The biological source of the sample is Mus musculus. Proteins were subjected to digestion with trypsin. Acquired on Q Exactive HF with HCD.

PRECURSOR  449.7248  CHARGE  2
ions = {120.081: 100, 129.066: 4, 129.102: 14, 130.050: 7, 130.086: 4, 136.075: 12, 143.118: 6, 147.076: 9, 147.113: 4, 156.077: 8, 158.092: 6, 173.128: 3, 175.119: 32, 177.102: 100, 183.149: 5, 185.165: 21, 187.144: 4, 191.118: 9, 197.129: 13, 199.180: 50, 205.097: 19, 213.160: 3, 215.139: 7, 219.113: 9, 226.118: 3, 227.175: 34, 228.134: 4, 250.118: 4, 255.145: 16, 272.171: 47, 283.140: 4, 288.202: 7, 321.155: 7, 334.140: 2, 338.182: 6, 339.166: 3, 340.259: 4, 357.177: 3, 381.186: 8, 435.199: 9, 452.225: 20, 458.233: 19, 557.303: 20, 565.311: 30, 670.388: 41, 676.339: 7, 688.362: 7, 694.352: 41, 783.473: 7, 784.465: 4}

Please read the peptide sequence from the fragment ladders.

Since the precursor at m/z 449.7248 has charge 2+, its neutral mass is 897.435 Da.

y series, reading in from the C-terminus, initial value water plus a proton (19.018):
y1 175.119: +156.101 = R
y2 338.182: +163.063 = Y
y3 452.225: +114.043 = N
y4 565.311: +113.086 = L/I
y5 694.352: +129.041 = E
End of the y ladder to MH+: 204.09 = perhaps F + G (order unknown)

b ladder, starting at 1.007 for a proton, read from the N-terminus:
b2 205.097: +204.090 = perhaps F + G (order unknown)
b3 334.140: +129.043 = E

Partial sequence: [204.090]ELNYR. Leu and Ile weigh the same, so both are written L.

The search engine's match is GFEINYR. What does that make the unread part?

204.090 Da is GF, whose residues add up to 204.090.
Whole peptide: calculated 897.434 Da, measured 897.435.

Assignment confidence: 99%
What each peak is:
120.081 → Imm-F
136.075 → Imm-Y
158.092 → y1-NH3
175.119 → y1
177.102 → a2
205.097 → b2
228.134 → int. IN
321.155 → y2-NH3
334.140 → b3
338.182 → y2
339.166 → y5-NH3++
357.177 → int. EIN
435.199 → y3-NH3
452.225 → y3
565.311 → y4
676.339 → y5-H2O
694.352 → y5
Likely also present: ILLVGEPR (2+), giving b2 227.175, y2 272.171, b3 340.259, y4 458.233, y5 557.303, y6 670.388, y7 783.473